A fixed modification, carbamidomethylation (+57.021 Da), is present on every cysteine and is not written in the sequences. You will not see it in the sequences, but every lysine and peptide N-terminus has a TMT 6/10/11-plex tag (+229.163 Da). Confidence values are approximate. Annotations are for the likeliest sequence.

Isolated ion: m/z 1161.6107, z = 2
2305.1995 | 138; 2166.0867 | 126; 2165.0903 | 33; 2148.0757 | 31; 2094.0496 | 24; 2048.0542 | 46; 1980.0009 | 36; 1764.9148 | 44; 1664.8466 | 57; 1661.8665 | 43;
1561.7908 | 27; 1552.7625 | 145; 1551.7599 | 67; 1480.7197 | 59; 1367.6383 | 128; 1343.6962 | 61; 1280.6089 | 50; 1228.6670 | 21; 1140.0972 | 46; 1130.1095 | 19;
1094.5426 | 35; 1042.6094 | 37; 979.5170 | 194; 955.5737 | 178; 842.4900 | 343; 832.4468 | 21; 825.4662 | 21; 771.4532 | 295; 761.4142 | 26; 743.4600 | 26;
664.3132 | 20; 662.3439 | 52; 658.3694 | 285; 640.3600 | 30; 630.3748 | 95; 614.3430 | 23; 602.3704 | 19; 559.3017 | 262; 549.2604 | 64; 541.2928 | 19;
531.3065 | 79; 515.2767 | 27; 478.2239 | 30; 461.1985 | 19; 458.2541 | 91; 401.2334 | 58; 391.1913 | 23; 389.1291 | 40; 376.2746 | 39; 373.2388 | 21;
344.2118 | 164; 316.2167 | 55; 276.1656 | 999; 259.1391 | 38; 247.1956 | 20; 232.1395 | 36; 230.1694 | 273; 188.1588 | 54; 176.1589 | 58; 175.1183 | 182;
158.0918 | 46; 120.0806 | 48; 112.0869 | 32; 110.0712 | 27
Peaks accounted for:
y_1: 175.1183
y_2: 276.1656
y_3: 391.1913
y_4: 478.2239
y_5: 549.2604
y_6: 662.3439
y_7: 761.4142
y_8: 832.4468
y_9: 979.5170
y_10: 1094.5426
y_12: 1280.6089
y_13: 1367.6383
y_14: 1480.7197
y_15: 1551.7599
y_16: 1664.8466
b_1: 344.2118
b_2: 401.2334
b_3: 458.2541
b_4: 559.3017
b_5: 658.3694
b_6: 771.4532
b_7: 842.4900
b_8: 955.5737
b_9: 1042.6094
b_11: 1228.6670
b_12: 1343.6962
b_14: 1561.7908
b_20: 2148.0757
y_1-NH3: 158.0918
y_2-NH3: 259.1391
y_4-NH3: 461.1985
b_4-H2O: 541.2928
b_5-H2O: 640.3600
b_7-NH3: 825.4662
a_1: 316.2167
a_2: 373.2388
a_4: 531.3065
a_5: 630.3748
a_6: 743.4600
int SGED: 389.1291
imm(R-NH3): 112.0869
imm(F): 120.0806
tag ion: 230.1694
ID: NGGTVLAISGEDFAVIASDTR (0.99)
Mods: only the fixed ones
Mass error: +0.1 ppm
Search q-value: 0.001
From protein: Proteasome subunit beta (NEMVEDRAFT_v1g191787, A7SNR2)
Species: Nematostella vectensis
Specificity: one end was not made by the enzyme

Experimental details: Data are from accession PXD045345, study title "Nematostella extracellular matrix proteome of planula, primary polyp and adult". Organism of origin: Nematostella vectensis. Sample details: material: decellularized mesoglea (extracellular matrix). Proteins were digested with trypsin. Analysis was carried out on Q Exactive.